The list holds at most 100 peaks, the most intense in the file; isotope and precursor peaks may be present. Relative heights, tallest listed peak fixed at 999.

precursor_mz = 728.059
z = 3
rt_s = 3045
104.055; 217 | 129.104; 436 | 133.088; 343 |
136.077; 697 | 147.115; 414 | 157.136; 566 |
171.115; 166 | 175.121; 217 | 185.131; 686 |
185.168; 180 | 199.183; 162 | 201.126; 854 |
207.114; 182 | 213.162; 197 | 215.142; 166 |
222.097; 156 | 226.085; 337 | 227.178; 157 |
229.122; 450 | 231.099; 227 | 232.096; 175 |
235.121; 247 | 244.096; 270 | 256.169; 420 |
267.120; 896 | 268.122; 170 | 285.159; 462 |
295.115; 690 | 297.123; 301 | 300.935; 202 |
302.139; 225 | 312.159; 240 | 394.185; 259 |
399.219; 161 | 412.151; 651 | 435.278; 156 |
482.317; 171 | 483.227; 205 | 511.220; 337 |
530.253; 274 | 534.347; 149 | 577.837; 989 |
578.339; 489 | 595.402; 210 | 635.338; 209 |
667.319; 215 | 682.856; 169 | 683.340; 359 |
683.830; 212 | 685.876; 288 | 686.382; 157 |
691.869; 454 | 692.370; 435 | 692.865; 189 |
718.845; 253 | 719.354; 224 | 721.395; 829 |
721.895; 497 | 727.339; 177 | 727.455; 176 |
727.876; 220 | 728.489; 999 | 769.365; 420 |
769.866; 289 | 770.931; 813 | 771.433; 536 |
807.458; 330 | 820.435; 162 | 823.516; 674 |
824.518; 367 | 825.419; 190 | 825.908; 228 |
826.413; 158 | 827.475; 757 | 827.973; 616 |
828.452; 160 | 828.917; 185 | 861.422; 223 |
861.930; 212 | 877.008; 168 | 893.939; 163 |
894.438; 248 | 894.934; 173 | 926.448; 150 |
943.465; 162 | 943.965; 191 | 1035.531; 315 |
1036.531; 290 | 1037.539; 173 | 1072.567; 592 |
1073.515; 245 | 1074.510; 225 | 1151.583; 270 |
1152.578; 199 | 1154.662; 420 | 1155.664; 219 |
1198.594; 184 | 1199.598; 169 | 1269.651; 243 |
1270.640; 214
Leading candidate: ENADVLVATDPDADRLGIAVK
Reliability: high, 99%
Modified residues: none
Formula: C93H156N26O34
Monoisotopic mass: 2181.1277 Da
Backbone bonds with an ion: 8 of 20
Protein: Phosphoglucomutase (RAK27_08770, A0AAW9K4Y3)
Residues: 296-316
Neutral mass: 2181.155 Da
Order not shown by the fragments: E1-N2, A3-D4, T9-D10, P11-V20
Marked peaks: 147.115 (y1), 1154.662 (y11), 577.837 (y11(2+)), 685.876 (y13(2+)), 721.395 (y14(2+)), 770.931 (y15(2+)), 827.475 (y16(2+)), 877.008 (y17(2+)), 244.096 (b2), 129.104 (y1-H2O), 226.085 (b2-H2O), 297.123 (b3-H2O), 412.151 (b4-H2O), 511.220 (b5-H2O), 578.339 (y11(2+)+i), 686.382 (y13(2+)+i), 721.895 (y14(2+)+i), 771.433 (y15(2+)+i), 827.973 (y16(2+)+i), 1155.664 (y11+i)
Probably co-isolated: ALAYSQSYFIYK/2 at m/z 727.38, with 185.131 (b2), 256.169 (b3), 820.435 (y6), 1035.531 (y8), 1198.594 (y9)

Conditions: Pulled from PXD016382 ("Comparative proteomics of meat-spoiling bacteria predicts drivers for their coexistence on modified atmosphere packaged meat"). Recorded for this sample: material: bacterial cells; medium: meat simulation medium; time: exponential growth phase. The proteins had been digested by trypsin. Fragmentation: HCD; instrument: Q Exactive HF-X.